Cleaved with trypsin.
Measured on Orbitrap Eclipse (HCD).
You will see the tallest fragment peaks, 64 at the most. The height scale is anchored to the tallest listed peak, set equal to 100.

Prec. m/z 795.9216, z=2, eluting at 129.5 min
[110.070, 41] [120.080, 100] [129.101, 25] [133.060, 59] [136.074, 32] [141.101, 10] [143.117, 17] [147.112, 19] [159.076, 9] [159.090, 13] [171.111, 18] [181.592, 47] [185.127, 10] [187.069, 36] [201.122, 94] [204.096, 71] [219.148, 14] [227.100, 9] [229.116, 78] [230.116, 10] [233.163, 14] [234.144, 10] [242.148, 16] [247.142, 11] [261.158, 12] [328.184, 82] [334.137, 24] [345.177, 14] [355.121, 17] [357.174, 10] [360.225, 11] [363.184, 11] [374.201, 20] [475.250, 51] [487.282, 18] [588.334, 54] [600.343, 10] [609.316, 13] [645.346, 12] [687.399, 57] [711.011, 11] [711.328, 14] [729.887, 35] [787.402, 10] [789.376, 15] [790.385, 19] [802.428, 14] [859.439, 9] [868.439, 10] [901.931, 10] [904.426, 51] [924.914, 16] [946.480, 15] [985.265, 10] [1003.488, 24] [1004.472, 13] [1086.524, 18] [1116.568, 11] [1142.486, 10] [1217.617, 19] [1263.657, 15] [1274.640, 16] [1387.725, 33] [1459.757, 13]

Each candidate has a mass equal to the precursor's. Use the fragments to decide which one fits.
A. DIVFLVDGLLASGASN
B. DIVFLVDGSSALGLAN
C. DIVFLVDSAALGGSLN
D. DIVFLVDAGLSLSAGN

B, sequence DIVFLVDGSSALGLAN.

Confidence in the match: 0.99
Fragment ions: imm(F) 120.080 | y1 133.060 | internal LG-CO 143.117 | internal SA 159.076 | internal LG 171.111 | internal AL 185.127 | y2-NH3 187.069 | a2 201.122 | y2 204.096 | internal VF-CO 219.148 | b2 229.116 | internal FL-CO 233.163 | internal ALG 242.148 | internal VF 247.142 | internal FL 261.158 | b3 328.184 | y4-NH3 357.174 | internal IVF 360.225 | y4 374.201 | b4 475.250 | y5 487.282 | b5 588.334 | y7 645.346 | b6 687.399 | parent-NH3++ 787.402 | b7 802.428 | b8 859.439 | y10 904.426 | b9 946.480 | y11 1003.488 | b11-H2O 1086.524 | y12 1116.568 | b12 1217.617 | y13 1263.657 | b13 1274.640 | b14 1387.725